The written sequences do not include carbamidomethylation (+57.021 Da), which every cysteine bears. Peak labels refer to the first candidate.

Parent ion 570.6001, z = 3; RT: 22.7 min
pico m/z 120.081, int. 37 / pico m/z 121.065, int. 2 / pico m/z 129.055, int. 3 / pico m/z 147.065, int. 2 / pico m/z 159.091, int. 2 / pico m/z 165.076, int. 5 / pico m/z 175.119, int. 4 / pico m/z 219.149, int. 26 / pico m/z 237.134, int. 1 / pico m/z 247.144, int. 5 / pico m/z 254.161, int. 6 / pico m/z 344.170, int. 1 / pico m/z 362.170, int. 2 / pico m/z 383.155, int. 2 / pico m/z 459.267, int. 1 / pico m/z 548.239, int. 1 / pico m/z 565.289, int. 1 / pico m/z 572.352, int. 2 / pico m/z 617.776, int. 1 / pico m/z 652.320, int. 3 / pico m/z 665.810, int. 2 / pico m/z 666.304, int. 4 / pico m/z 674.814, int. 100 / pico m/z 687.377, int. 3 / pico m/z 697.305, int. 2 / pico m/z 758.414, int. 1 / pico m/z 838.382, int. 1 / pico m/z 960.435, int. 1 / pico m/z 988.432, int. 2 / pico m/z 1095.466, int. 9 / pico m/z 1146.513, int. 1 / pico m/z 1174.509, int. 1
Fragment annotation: 674.814 (y11++) | 120.081 (imm(F)) | 219.149 (a2) | 1095.466 (y9) | 254.161 (internal-PR) | 247.144 (b2) | 175.119 (y1) | 652.320 (y5) | 697.305 (internal-PRPCGE) | 362.170 (b3) | 159.091 (imm(W)) | 665.810 (y11-H2O++) | 548.239 (y9++) | 344.170 (y2-NH3) | 838.382 (y7) | 565.289 (y4) | 617.776 (y10-NH3++)
Candidate peptides:
- FVDPRPCGESGFWR | 0.99
PTMs: only the fixed ones; Molecular formula: C77H108N22O21S; Precursor error: +0.3 ppm; Cleavages seen: 7 of 13; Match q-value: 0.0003; Measured neutral mass: 1708.778 Da; Residues the ladder does not order: F1-V2, P4-R5, P6-C7, G8-E9, G11-W13

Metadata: Sample details: organism: Arabidopsis thaliana; strain: Columbia; material: native 2D gel piece of submerged culture medium; genotype: wild type; medium: B5 liquid medium with 1% sucrose; extract: in-gel Lys-C/trypsin digest. Peptides were generated by digestion with trypsin. Instrument = Q Exactive; fragmentation = HCD.